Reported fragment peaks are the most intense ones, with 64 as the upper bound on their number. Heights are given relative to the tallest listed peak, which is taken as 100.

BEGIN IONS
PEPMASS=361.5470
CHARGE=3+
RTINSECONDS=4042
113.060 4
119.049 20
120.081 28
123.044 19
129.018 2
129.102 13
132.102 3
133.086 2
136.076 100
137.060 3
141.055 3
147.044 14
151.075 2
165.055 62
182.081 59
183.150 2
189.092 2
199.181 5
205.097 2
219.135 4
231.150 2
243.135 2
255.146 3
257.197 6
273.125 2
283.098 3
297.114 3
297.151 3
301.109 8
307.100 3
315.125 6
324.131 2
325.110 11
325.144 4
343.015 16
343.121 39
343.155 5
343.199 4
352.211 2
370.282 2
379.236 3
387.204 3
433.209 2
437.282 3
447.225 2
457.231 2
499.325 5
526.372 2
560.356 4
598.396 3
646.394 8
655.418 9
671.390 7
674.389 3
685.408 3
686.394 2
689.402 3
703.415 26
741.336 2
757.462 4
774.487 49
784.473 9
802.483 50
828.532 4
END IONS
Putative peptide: KKIEFGVVY
Conf.: very high
Could also be: none found
Elemental formula: C53H83N11O13 | Monoisotopic mass: 1081.6172 Da | Precursor mass error: +1.8 ppm | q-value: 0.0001 | Protein match: Inositol monophosphatase 1 (IMPA1, P29218) | Neutral mass: 1081.619 Da | Stretches of unproven order: none
Ions assigned:
| m/z | ion |
|---|---|
| 136.076 | imm(Y) |
| 182.081 | y1 |
| 802.483 | b7 |
| 774.487 | a7 |
| 120.081 | imm(F) |
| 703.415 | b6 |
| 129.102 | b2 2+ |
| 784.473 | b7-H2O |
| 646.394 | b5 |
| 257.197 | b2 |
| 499.325 | b4 |
| 685.408 | b6-H2O |
| 205.097 | int FG |
| 447.225 | int IEFG |
| 352.211 | b6 2+ |
| 370.282 | b3 |
| 686.394 | b6-NH3 |
| 433.209 | int EFGV |
| 243.135 | int IE |

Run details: Source organism: Homo sapiens. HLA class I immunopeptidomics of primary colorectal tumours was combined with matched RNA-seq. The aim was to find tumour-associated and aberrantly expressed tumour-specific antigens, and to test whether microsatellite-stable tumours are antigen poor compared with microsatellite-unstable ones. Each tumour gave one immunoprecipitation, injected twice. Conditions of this sample: material: primary tumor tissue (colon); clinical group: colorectal adenocarcinoma; extract: HLA class I peptides (W6/32 immunoprecipitation). No digest: the peptides were measured without adding a protease. MS instrument: Orbitrap Ascend.